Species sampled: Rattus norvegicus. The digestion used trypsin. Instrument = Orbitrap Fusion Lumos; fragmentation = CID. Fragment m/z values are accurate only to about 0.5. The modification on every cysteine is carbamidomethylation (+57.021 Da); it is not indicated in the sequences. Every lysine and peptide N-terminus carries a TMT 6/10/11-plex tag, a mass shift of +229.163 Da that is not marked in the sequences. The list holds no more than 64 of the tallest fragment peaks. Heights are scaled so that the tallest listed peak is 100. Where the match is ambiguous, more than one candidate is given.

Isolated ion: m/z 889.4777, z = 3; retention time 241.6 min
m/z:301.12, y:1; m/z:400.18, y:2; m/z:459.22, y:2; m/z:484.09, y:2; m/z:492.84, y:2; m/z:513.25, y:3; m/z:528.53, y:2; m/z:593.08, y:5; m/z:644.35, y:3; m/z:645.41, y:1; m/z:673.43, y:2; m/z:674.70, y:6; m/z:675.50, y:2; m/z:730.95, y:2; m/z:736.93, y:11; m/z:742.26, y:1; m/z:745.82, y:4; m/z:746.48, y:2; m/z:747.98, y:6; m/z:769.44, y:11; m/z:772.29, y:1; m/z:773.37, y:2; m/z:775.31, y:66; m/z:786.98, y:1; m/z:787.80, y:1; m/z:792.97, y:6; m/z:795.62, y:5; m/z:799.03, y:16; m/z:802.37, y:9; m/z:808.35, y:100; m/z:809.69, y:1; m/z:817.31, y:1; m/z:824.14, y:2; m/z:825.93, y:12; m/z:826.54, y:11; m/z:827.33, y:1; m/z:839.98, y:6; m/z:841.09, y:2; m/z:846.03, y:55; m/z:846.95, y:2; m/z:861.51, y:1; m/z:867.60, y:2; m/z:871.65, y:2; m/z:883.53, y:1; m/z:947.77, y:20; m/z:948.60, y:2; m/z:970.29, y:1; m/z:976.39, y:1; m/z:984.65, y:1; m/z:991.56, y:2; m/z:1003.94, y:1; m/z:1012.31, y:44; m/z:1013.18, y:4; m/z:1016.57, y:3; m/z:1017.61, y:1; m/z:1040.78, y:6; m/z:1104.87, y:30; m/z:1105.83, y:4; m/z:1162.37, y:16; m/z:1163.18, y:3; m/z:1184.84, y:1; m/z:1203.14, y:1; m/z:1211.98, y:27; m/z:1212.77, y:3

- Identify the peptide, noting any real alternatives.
  1. VALTGLTVAEYFRDQEGQDVLL - 99%

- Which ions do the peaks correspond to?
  {"b16++": 1012.31, "b18++": 1104.87, "b20++": 1211.98, "b15++": 947.77, "b19++": 1162.37, "b13++": 825.93, "b12++": 747.98, "b11++": 674.70, "b17++": 1040.78, "y6": 644.35, "y9": 1016.57, "b3": 513.25, "b7-H2O": 867.60, "y7": 773.37, "y6 iso1": 645.41, "y9 iso1": 1017.61}